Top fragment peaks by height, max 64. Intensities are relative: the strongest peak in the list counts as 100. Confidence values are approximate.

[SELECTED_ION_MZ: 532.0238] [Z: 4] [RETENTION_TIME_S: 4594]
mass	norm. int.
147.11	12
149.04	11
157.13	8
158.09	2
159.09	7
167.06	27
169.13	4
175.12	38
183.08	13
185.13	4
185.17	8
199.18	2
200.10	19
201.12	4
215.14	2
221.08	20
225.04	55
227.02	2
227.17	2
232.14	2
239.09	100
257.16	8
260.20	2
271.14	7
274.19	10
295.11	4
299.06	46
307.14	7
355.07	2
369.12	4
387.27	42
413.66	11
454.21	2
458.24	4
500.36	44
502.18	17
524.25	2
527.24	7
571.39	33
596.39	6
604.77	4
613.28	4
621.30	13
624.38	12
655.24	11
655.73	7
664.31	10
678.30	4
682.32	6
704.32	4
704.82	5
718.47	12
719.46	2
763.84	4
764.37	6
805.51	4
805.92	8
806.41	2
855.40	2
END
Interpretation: AQALMSADVKPEQFAILVR + a calcium ion in place of two protons (+37.947 Da) (site open)
Probability correct: 0.90
Measured neutral mass: 2124.066 Da
Annotation:
y1 +R	175.12
y2 +V	274.19
y3 +L	387.27
y4 +I	500.36
y5 +A	571.39
y6 +F	718.47
y14(2+)	805.92
b2 +AQ	200.10
b3 +A	271.14
b10(2+)	527.24
b13(2+) +PEQ	704.32
y1-NH3	158.09
y2-NH3	257.16
b2-NH3	183.08
b13(2+) M+1	704.82

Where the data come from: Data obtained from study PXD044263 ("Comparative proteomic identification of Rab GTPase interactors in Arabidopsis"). The biological material was derived from Arabidopsis thaliana. Conditions of this sample: strain: Col-0; material: roots; treatment: naphthyl acetic acid; dose: 5 µM; time: 3 days after treatment (17 days growth); medium: 0.3x Murashige and Skoog, 1% sucrose, liquid; extract: anti-GFP co-immunoprecipitation of crosslinked microsomes. Protease: trypsin. Data were collected on Q Exactive.